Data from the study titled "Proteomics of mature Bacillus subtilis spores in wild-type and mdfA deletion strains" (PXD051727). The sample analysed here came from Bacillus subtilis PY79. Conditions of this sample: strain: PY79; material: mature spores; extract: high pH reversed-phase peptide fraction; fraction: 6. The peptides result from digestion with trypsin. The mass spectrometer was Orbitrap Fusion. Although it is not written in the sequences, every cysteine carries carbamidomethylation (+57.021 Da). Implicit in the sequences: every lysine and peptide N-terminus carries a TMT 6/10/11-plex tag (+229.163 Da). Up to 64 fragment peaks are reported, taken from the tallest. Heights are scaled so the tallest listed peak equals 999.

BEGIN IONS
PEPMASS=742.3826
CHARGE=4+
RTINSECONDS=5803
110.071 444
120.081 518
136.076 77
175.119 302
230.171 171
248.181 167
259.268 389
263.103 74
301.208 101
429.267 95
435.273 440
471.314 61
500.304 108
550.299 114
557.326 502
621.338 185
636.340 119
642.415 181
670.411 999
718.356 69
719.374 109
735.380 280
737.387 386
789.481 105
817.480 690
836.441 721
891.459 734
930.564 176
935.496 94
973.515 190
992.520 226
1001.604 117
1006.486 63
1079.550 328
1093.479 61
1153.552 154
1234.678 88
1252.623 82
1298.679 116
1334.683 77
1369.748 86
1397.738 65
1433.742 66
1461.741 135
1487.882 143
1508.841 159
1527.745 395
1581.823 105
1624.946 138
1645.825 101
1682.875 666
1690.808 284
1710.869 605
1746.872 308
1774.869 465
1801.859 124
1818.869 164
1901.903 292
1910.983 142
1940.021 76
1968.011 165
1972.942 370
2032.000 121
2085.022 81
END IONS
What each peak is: y1+ +R (175.12) | y3+ +FL (435.27) | y4+ +D (550.30) | y5+ +A (621.34) | y6+ +N (735.38) | y8+ +VT (935.50) | y9+ +G (992.52) | y10+ +S (1079.55) | y14+ (1527.75) | y15+ +Y (1690.81) | y16+ +Q (1818.87) | b1+ +A (301.21) | b2+ +Q (429.27) | b3+ +A (500.30) | b4+ +G (557.33) | b5+ +L (670.41) | b6+ +F (817.48) | b7+ +L (930.56) | b8+ +A (1001.60) | b14+ (1774.87) | b17+ +ISG (2032.00) | y6-NH3+ (718.36) | y17-CH4SO+ (1901.90) | y18-CH4SO+ (1972.94) | b14-CH4SO+ (1710.87) | b16-CH4SO+ (1910.98) | b17-CH4SO+ (1968.01) | a5+ (642.42) | a6+ (789.48) | a14+ (1746.87) | int DF (263.10) | immonium F (120.08) | immonium Y (136.08) | intact tag (230.17)
Possible peptides:
1) AQAGLFLAM(ox)QYPSEISGVTNADFLR and a sodium ion in place of a proton (+21.982 Da), position not fixed by the fragments (90%)
Protein match: Vegetative protein 296 (sufC, P80866)
Precursor neutral mass: 2965.501 Da